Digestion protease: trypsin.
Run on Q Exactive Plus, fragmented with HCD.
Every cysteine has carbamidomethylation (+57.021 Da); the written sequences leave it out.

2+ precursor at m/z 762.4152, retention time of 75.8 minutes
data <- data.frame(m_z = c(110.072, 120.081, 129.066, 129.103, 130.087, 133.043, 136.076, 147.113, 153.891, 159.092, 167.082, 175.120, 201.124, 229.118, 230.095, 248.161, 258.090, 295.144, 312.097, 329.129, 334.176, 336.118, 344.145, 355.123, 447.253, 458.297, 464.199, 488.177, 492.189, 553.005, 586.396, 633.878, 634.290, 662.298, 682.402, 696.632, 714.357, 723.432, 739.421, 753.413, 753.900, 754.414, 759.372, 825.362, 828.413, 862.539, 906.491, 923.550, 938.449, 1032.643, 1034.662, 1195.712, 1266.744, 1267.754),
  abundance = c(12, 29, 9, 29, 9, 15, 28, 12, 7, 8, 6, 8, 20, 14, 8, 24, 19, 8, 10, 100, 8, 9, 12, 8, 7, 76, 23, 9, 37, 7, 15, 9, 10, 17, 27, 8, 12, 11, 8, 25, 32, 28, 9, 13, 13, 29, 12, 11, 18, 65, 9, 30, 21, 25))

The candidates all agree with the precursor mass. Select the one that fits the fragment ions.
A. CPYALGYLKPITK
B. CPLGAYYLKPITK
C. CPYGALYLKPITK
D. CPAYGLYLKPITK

D. Looking at matched b and y ions, we get 14 for A, 12 for B, 12 for C and 16 for D.

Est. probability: 99%
Peaks accounted for: 147.113 is y1 | 248.161 is y2 | 458.297 is y4 | 586.396 is y5 | 862.539 is y7 | 1032.643 is y9 | 1195.712 is y10 | 1266.744 is y11 | 633.878 is y11++ | 682.402 is y12++ | 258.090 is b2 | 329.129 is b3 | 492.189 is b4 | 662.298 is b6 | 825.362 is b7 | 938.449 is b8 | 129.103 is y1-H2O | 130.087 is y1-NH3 | 133.043 is a1 | 230.095 is a2 | 464.199 is a4 | 753.413 is prec-H2O++ | 753.900 is prec-NH3++ | 334.176 is internal-YGL | 136.076 is imm. Y | 1267.754 is y11 13C